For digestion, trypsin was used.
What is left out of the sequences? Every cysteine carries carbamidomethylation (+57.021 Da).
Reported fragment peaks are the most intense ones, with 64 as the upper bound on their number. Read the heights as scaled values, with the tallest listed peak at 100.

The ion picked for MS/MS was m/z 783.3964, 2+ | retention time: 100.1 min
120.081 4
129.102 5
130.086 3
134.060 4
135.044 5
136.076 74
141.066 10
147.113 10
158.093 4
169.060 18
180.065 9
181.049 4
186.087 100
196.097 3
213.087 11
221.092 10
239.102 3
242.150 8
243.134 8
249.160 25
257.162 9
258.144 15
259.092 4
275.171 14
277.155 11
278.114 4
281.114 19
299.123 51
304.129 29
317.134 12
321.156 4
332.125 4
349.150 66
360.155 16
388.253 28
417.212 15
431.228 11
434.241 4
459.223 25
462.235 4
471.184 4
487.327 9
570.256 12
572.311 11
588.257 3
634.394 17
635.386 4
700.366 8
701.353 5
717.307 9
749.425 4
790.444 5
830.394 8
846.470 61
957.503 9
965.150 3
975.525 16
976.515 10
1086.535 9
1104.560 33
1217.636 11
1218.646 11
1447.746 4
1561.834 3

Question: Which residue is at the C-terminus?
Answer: Lysine, i.e. K.

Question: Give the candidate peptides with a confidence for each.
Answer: ANYLEEPDFVIQK
Confidence in the match: confident, 98%
Lower-ranked matches: -

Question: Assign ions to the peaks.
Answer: {"F immonium": 120.081, "y1-H2O": 129.102, "y1-NH3": 130.086, "Y immonium": 136.076, "y1": 147.113, "a2": 158.093, "b2-NH3": 169.060, "b2": 186.087, "int(PD)": 213.087, "int(IQ)": 242.150, "int(LE)": 243.134, "int(YL-CO)": 249.160, "y2-H2O": 257.162, "y2-NH3": 258.144, "int(EE)": 259.092, "y2": 275.171, "int(YL)": 277.155, "int(NY)": 278.114, "a3": 321.156, "b3-NH3": 332.125, "b3": 349.150, "int(PDF)": 360.155, "y3": 388.253, "a4": 434.241, "int(PDFV)": 459.223, "b4": 462.235, "y4": 487.327, "int(PDFVI)": 572.311, "y5": 634.394, "int(PDFVIQ)": 700.366, "y6": 749.425, "y7": 846.470, "y8-H2O": 957.503, "y8": 975.525, "y9-H2O": 1086.535, "y9": 1104.560, "y10": 1217.636, "y10 iso1": 1218.646}

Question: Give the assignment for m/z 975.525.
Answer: The peak at m/z 975.525 is y8: the last 8 residues (EPDFVIQK), charge 1+.

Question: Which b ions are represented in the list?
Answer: b2, b3 and b4.

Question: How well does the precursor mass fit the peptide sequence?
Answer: Calculated m/z 783.3959 implies an error of +0.6 ppm.

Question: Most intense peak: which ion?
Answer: The identity of the m/z 186.087 peak is b2: the first 2 residues (AN), charge 1+.